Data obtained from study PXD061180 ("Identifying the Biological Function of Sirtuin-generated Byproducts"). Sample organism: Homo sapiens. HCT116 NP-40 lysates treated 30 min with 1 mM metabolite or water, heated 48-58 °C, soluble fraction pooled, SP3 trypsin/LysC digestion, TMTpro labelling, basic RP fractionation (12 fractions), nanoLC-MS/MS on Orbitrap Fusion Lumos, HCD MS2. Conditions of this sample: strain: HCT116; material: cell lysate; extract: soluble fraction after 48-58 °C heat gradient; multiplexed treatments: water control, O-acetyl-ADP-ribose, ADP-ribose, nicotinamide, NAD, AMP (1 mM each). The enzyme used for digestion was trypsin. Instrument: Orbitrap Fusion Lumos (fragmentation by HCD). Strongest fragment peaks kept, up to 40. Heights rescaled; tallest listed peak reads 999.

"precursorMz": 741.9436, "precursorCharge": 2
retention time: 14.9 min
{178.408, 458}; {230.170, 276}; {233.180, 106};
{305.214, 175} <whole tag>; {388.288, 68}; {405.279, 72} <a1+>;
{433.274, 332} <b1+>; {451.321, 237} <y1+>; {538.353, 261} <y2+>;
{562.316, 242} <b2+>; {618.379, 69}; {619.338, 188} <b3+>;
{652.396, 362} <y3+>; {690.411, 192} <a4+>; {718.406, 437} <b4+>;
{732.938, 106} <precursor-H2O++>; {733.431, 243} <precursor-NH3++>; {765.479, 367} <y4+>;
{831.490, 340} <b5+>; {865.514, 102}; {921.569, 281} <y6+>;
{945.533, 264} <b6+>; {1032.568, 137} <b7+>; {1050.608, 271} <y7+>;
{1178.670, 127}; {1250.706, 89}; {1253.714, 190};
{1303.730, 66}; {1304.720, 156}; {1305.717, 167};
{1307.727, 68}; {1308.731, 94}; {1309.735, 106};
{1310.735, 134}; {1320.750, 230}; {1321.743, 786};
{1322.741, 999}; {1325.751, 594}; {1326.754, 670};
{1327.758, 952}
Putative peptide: (+304.21)-QEGVLNSK(+304.21) (prob. 0.99)
Modified residues: a TMTpro tag on the N-terminus and a TMTpro tag on K8
Calculated mass: 1481.8699 Da
Intensity explained: 41%
Cleavages seen: 7 of 7
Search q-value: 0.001
From protein: Thimet oligopeptidase (THOP1, P52888)
Position in protein: 629-636
Precursor neutral mass: 1481.873 Da
Order not fixed by the main ion series: none